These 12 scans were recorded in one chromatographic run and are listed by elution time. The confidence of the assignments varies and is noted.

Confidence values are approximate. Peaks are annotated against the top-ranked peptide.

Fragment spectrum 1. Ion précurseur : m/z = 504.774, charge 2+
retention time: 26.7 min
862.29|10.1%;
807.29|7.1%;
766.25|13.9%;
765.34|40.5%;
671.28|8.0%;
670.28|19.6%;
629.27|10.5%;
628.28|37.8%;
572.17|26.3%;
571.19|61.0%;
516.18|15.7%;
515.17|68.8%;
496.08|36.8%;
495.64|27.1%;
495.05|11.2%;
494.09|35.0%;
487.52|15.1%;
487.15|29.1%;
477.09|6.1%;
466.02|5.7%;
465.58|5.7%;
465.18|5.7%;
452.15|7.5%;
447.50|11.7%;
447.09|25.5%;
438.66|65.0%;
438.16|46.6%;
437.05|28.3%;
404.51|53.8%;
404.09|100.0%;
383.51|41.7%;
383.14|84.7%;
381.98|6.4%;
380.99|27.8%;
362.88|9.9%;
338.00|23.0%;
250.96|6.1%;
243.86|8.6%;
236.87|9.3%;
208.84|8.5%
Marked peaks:
y5	515.17
y6	628.28
y7	765.34
y7++	383.14
y8++	447.09
b2	243.86
b3	380.99
b4	494.09
b8	862.29
b3-H2O	362.88
b4-NH3	477.09
p-H2O++	496.08
b3 isotope	381.98
b4 isotope	495.05
y5 isotope	516.18
y6 isotope	629.27
y7 isotope	766.25
Call: DQHLPSIAK, 0.55
Precursor neutral mass: 1007.533 Da

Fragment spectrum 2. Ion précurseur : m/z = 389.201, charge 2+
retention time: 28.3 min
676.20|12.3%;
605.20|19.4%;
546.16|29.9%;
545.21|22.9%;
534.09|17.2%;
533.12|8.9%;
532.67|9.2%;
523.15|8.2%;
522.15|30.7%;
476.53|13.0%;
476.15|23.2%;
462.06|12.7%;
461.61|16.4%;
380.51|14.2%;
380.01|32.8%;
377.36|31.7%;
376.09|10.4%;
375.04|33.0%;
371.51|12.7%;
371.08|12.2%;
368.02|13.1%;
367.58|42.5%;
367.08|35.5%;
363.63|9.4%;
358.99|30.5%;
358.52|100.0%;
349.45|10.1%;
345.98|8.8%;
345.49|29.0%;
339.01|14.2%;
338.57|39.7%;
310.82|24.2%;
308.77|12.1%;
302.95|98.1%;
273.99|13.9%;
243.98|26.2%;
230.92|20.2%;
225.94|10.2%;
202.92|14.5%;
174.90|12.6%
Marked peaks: none
Call: not identified
Precursor neutral mass: 776.387 Da

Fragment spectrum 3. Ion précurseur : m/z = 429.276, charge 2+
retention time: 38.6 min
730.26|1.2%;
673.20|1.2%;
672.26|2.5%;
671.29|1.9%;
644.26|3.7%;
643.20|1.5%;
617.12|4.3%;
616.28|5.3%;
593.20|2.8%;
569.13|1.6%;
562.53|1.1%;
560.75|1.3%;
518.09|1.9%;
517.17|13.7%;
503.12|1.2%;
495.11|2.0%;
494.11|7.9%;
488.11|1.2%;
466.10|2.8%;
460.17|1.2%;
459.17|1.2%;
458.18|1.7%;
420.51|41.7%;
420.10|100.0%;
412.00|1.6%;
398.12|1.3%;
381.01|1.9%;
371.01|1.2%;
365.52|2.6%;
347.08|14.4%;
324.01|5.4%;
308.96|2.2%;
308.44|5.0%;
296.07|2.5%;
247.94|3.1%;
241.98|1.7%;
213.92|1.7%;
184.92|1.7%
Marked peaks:
y2	247.94
y3	347.08
y5	517.17
y6	616.28
b3-NH3	324.01
b5-NH3	494.11
b6-NH3	593.20
p-H2O++	420.10
b5-NH3 isotope	495.11
y5 isotope	518.09
Call: QLVGLVTK, 0.90
Cleavages seen: 4 of 7; Precursor neutral mass: 856.537 Da

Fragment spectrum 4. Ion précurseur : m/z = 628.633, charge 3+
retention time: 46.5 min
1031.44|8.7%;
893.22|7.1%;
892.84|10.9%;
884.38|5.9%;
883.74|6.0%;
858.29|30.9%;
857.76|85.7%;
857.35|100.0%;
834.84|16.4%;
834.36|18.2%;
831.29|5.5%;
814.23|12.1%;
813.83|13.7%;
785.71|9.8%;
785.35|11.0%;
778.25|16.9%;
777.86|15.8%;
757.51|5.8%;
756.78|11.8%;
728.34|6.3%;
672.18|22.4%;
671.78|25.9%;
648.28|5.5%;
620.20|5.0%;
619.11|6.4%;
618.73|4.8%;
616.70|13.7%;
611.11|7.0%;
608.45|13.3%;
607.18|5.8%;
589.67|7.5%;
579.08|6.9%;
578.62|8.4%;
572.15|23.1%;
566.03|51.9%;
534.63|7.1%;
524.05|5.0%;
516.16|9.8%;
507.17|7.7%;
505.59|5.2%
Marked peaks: none
Call: no peptide assigned
Precursor neutral mass: 1882.877 Da

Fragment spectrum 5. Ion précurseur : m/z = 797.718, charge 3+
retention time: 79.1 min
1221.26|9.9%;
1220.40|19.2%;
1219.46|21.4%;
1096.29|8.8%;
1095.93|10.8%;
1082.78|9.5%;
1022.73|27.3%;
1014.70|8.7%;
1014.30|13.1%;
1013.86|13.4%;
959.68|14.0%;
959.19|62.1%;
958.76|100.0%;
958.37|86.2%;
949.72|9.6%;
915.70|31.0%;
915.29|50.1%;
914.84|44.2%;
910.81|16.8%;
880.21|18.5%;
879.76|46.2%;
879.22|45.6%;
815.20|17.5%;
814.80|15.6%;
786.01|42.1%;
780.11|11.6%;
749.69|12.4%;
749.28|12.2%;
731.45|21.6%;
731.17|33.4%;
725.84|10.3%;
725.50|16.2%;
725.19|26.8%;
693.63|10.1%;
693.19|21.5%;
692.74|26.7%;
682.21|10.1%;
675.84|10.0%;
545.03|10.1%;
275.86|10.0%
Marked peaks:
y12++	692.74
y13++	749.69
y14++	815.20
y15++	879.76
y16++	915.29
y17++	958.76
y18++	1022.73
y18+++	682.21
y19++	1095.93
y19+++	731.17
Call: EAFQSAEMIFIDGGHENQIVR, 0.90
Cleavages seen: 8 of 20; Precursor neutral mass: 2390.132 Da

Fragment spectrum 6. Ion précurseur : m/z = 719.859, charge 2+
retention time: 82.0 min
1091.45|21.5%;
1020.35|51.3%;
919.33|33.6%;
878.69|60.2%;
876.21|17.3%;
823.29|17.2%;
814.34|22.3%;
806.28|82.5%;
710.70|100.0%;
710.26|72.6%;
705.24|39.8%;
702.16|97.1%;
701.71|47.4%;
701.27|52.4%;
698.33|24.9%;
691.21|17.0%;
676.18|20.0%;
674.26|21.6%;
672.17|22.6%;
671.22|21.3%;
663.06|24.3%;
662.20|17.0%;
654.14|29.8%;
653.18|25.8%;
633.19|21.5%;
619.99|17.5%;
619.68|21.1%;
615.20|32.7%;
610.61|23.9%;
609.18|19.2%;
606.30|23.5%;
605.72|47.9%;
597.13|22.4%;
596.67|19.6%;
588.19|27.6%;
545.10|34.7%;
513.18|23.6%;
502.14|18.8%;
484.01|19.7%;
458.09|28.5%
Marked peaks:
y3	458.09
y4	545.10
y5	705.24
y6	806.28
y7	919.33
y8	1020.35
y9	1091.45
y10++	619.68
b6	633.19
b5-H2O	502.14
b6-H2O	615.20
p-H2O++	710.70
Call: LSFATLTC(cam)SPWR, 0.99
Cleavages seen: 8 of 11; Precursor neutral mass: 1437.703 Da

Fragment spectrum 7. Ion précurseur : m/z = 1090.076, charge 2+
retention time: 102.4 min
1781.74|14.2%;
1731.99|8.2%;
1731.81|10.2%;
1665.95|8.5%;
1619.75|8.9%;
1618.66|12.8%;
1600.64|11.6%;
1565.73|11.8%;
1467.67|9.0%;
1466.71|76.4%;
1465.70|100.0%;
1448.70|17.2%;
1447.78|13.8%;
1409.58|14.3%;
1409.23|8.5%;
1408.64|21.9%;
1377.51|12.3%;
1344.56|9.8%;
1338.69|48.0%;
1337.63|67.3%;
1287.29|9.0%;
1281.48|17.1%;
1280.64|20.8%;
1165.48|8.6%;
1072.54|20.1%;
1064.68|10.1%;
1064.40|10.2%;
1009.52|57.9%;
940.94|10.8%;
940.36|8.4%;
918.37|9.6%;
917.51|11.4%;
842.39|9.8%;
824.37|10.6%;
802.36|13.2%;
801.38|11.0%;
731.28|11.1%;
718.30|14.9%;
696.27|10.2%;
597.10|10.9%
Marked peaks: none
Call: not identified
Precursor neutral mass: 2178.137 Da

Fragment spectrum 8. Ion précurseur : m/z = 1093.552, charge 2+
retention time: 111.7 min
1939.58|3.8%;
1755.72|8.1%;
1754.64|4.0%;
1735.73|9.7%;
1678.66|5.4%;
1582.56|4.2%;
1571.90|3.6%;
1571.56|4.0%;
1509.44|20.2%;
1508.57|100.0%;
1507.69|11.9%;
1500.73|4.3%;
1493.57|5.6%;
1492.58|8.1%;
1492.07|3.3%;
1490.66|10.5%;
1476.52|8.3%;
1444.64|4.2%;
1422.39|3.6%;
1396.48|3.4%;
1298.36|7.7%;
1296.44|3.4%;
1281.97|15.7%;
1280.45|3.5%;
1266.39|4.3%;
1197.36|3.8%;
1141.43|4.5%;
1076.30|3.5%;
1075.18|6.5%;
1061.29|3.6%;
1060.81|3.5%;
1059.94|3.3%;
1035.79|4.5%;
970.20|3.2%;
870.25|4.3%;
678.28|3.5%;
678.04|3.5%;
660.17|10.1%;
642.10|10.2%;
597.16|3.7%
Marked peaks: none
Call: no peptide assigned
Precursor neutral mass: 2185.089 Da

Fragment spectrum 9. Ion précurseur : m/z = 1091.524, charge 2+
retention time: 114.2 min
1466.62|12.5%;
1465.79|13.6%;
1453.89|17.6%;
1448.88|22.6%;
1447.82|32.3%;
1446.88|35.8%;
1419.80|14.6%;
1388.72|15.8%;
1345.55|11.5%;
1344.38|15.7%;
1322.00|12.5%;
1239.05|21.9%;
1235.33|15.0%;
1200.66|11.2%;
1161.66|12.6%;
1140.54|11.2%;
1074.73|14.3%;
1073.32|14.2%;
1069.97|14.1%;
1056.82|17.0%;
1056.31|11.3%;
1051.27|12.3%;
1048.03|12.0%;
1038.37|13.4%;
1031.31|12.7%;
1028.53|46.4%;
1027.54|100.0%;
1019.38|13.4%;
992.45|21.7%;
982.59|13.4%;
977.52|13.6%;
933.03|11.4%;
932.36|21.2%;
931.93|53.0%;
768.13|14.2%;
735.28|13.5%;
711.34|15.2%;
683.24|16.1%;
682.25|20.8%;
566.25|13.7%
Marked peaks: none
Call: unassigned
Precursor neutral mass: 2181.033 Da

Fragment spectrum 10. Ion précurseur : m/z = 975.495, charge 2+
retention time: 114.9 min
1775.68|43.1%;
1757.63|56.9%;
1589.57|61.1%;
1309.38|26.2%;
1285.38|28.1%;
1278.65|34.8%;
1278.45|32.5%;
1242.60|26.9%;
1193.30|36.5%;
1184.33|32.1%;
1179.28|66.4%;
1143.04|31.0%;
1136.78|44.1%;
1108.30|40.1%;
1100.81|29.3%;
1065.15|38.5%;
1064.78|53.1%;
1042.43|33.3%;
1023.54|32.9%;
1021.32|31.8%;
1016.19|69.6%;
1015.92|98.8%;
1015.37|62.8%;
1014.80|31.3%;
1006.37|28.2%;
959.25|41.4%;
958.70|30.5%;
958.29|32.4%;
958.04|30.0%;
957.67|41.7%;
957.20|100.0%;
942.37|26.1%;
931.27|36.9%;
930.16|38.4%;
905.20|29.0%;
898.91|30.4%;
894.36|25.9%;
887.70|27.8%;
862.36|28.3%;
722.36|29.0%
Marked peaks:
y9	1021.32
y10	1108.30
y11	1179.28
y12	1278.65
b16	1589.57
b18	1775.68
Call: ATSLEGLVASMESEIASVR, 0.80
Precursor neutral mass: 1948.975 Da

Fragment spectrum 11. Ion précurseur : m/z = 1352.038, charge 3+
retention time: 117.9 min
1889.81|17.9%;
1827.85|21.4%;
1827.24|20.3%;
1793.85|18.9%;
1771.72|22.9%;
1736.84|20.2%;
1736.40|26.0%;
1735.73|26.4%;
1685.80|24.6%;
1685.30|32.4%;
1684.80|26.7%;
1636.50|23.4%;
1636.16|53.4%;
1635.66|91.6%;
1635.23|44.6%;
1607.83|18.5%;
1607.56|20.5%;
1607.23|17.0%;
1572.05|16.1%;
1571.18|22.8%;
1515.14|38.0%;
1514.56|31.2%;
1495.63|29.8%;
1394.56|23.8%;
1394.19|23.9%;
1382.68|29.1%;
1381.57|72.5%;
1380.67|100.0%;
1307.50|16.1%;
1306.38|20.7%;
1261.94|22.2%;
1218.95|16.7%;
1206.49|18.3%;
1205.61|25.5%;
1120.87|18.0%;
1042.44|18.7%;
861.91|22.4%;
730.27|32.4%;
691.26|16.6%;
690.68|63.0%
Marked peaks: none
Call: no reliable match
Precursor neutral mass: 4053.092 Da

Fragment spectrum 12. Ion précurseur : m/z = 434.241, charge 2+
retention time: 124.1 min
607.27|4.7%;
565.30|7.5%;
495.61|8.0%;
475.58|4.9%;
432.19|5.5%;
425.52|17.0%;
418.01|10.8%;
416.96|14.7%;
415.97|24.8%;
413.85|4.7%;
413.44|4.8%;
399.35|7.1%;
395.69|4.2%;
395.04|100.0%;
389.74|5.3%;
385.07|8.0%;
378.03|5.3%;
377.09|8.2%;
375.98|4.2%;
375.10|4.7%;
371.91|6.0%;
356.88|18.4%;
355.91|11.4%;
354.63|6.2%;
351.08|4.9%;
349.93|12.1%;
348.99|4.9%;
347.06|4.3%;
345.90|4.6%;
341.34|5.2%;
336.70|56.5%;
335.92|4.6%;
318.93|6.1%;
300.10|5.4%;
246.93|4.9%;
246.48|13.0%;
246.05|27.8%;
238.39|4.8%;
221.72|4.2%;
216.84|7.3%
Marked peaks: none
Call: unknown
Precursor neutral mass: 866.467 Da

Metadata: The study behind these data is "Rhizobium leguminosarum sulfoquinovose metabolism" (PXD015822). The sample derives from Rhizobium cf. leguminosarum. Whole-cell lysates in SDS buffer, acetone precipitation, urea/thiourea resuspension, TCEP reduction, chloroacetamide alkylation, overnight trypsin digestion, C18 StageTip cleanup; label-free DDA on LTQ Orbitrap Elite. The sample: material: whole cell lysate; treatment: sulfoquinovose. Proteolysis: trypsin. Fragmentation: CID; instrument: LTQ Orbitrap Elite. The fragment scans are low resolution (about ±0.5 m/z).